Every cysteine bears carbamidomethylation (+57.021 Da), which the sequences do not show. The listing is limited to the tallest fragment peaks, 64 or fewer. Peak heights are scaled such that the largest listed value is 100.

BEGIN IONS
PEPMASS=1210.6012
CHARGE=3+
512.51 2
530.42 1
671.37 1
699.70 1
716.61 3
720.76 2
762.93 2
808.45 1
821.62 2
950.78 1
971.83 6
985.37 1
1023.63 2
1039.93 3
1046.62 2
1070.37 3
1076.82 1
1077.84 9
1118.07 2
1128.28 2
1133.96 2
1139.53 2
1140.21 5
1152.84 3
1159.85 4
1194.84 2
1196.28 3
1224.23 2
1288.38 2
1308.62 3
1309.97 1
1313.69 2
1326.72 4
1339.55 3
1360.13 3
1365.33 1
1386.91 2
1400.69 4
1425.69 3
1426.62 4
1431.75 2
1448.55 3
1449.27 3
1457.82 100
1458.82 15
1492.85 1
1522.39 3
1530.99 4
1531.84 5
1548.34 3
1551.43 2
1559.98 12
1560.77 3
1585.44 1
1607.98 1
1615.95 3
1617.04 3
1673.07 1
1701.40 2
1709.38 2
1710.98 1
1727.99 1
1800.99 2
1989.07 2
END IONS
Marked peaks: y10 1194.84, y11 +N 1308.62, y15 1800.99, y20++ 1224.23, y25++ 1457.82, y27++ +GF 1559.98, y28+++ +I 1077.84, y29++ +W 1709.38, y29+++ 1140.21, b6 716.61, y26-H2O++ 1522.39, b25-H2O++ 1431.75
Leading candidate: VLWIGFPPTATQCNDEQ(deam)ILHNAM(ox)ILFGEIER (confidence 0.50); VLWIGFPPTATQ(deam)CNDEQILHNAM(ox)ILFGEIER (confidence 0.15); VLWIGFPPTATQCN(deam)DEQILHNAM(ox)ILFGEIER (confidence 0.15)
The doubt is over which residue is modified.
Measured neutral mass: 3628.782 Da

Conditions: organism=Arabidopsis thaliana. Protein cleavage by trypsin. Acquisition instrument: LTQ Orbitrap Velos. Fragment tolerance: 0.5 m/z.